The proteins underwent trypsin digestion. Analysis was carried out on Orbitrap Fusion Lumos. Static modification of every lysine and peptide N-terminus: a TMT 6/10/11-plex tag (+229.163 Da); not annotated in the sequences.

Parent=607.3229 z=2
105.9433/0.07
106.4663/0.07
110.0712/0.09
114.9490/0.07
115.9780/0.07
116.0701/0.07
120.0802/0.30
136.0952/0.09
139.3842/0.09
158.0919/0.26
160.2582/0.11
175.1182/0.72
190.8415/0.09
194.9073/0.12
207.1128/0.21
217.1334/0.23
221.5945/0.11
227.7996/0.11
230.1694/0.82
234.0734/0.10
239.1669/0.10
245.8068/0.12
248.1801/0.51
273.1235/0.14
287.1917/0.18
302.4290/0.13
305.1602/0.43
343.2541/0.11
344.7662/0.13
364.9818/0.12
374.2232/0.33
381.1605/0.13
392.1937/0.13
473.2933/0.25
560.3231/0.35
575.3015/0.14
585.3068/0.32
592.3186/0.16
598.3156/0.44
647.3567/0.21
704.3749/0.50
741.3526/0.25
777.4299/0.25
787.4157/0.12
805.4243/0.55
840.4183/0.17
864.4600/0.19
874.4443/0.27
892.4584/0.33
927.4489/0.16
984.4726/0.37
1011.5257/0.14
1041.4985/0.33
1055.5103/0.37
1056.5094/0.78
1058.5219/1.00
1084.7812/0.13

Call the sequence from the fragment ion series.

From precursor m/z 607.3229 and charge 2+, the neutral mass comes to 1212.631 Da.

y series (read from the C-terminus; start 19.018, water plus a proton):
y1 175.1182: +156.1004 = R
y? 741.3526: +566.2344 = an unread stretch
y? 840.4183: +99.0657 = V
y? 927.4489: +87.0306 = S
Going from the last y ion to the whole peptide (MH+): 286.19 = G with the terminal +229.16

b-ion ladder, read starting at the N-terminus, from a single proton (1.007):
b1 287.1917: +286.1844 = G with the terminal +229.16
b2 374.2232: +87.0315 = S
b3 473.2933: +99.0701 = V
b4 560.3231: +87.0298 = S
b5 647.3567: +87.0336 = S
b6 704.3749: +57.0182 = G
b7 805.4243: +101.0494 = T
b8 892.4584: +87.0341 = S
From the last b ion to the whole peptide (MH+ - H2O): 303.17 = a gap that may be F + R (this step gives no order)

From b 892.4584, y 175.1182 and the neutral mass: 147.07 = F

The match is the peptide GSVSSGTSFR. Its calculated mass is 1212.630 Da.

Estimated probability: 99%
Assignments: 230.17 (tag ion), 175.12 (y1), 805.42 (b7), 704.37 (b6), 598.32 (parent-H2O 2+), 305.16 (y2-NH3), 560.32 (b4), 892.46 (b8), 374.22 (b2), 120.08 (immonium F), 874.44 (b8-H2O), 158.09 (y1-NH3), 741.35 (y7), 777.43 (a7), 473.29 (b3), 647.36 (b5), 864.46 (a8), 287.19 (b1), 840.42 (y8), 927.45 (y9), 392.19 (y3-NH3), 787.42 (b7-H2O)